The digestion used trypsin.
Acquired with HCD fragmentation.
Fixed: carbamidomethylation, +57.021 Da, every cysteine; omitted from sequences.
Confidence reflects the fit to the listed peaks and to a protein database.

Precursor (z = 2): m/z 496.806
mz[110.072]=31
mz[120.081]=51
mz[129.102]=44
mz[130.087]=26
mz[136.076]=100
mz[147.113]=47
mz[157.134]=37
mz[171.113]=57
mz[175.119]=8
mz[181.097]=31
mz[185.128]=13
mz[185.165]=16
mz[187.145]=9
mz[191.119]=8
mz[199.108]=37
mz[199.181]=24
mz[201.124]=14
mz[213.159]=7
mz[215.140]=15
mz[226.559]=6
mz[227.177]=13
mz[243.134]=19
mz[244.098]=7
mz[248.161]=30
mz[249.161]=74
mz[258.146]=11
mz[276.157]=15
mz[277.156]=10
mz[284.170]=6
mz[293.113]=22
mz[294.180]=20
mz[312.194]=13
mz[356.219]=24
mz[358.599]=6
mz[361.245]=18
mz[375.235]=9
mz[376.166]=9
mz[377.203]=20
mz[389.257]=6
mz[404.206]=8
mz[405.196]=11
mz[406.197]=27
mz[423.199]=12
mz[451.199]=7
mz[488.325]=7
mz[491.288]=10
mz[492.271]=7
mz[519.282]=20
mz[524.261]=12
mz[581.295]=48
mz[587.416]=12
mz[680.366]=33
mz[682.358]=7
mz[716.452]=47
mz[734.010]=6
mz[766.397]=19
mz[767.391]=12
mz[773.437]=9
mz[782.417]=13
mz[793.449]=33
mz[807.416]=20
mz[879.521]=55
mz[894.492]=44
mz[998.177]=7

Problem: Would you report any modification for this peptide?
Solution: No.

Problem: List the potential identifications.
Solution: IYELLITK, probability 99%

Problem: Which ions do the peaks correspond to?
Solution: 129.10 (y_1-18), 130.09 (y_1-17), 136.08 (Y immonium), 147.11 (y_1), 248.16 (y_2), 249.16 (a_2), 277.16 (b_2), 356.22 (int(ELL)), 361.25 (y_3), 406.20 (b_3), 491.29 (a_4), 519.28 (b_4), 587.42 (y_5), 716.45 (y_6), 879.52 (y_7)